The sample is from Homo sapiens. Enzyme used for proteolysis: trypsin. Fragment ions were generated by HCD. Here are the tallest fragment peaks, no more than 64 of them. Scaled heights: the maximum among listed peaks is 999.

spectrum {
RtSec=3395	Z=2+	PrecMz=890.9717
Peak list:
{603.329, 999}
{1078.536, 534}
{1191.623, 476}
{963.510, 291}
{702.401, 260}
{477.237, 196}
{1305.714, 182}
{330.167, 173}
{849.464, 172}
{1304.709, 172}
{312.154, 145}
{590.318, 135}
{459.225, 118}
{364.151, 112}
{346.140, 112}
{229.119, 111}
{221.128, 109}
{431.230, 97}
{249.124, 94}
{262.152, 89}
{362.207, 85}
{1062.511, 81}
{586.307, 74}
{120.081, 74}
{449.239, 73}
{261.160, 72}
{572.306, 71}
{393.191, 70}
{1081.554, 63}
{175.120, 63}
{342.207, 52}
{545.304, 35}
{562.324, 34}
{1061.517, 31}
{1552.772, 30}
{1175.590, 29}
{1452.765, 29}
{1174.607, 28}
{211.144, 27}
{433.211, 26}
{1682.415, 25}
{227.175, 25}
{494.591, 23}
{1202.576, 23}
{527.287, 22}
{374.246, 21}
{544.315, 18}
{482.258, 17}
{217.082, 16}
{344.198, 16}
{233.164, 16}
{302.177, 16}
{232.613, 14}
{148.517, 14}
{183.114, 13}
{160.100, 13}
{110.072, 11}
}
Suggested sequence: LDTFLLDNFVPLMSR [0.99]
Molecular formula: C82H129N19O23S
Precursor error: +3.3 ppm
Share of listed intensity explained: 90%
Bond coverage: 12 of 14
Protein: Kelch-like protein 15 (KLHL15, Q96M94)
Protein's organism: Homo sapiens
Neutral mass: 1779.929 Da
Fragment annotation: y5 at 603.329; y9 at 1078.536; y10 at 1191.623; y8 at 963.510; y6 at 702.401; b4 at 477.237; y11 M+1 at 1305.714; b3 at 330.167; y7 at 849.464; y11 at 1304.709; b3-H2O at 312.154; b5 at 590.318; b4-H2O at 459.225; int. DTF at 364.151; int. DTF-H2O at 346.140; b2 at 229.119; int. TF-CO at 221.128; int. TF at 249.124; y2 at 262.152; int. TFL at 362.207; b9-NH3 at 1062.511; y5-NH3 at 586.307; imm(F) at 120.081; a4 at 449.239; int. FL at 261.160; b5-H2O at 572.306; y3 at 393.191; y1 at 175.120; a5 at 562.324; y10-NH3 at 1174.607; int. PL at 211.144; int. LL at 227.175; int. FLL at 374.246; y8(2+) at 482.258; int. DT at 217.082; int. FVP at 344.198; int. FL-CO at 233.164